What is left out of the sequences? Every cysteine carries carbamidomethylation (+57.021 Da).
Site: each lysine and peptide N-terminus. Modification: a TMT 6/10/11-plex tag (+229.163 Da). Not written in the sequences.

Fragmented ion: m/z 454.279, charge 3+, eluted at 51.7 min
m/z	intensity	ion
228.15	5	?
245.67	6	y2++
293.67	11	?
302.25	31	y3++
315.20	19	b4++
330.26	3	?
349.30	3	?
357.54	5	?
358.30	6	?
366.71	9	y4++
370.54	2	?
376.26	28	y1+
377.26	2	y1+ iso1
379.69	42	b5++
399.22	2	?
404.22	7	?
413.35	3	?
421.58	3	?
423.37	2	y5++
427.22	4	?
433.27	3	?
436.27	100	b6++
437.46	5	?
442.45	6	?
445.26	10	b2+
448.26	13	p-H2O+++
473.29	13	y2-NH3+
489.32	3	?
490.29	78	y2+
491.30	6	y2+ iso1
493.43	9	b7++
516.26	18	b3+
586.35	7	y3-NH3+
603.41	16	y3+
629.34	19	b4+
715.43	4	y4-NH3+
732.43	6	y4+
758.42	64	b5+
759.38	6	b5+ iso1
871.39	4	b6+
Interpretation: SQALELNK
Estimated probability: 0.99
Formula: C54[13C]8H107N13[15N]2O18
Calculated monoisotopic mass: 1359.8128 Da
Backbone bonds with an ion: 6 of 7
Species: Homo sapiens
Order taken from the database: S1-Q2

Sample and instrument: Source organism: Homo sapiens. Sample conditions: run type: fraction series; strain: Jurkat; material: cells; health: T-cell acute lymphoblastic leukemia cell line; time: 4 hours; tmt channels: vehicle (DMSO) x3, ALV1 1 µM, ALV2 1 µM; fraction: 1. The digesting enzyme was trypsin. Mass spectrometer: Orbitrap Fusion Lumos. Fragmentation method: CID. The fragment scans are low resolution (about ±0.5 m/z).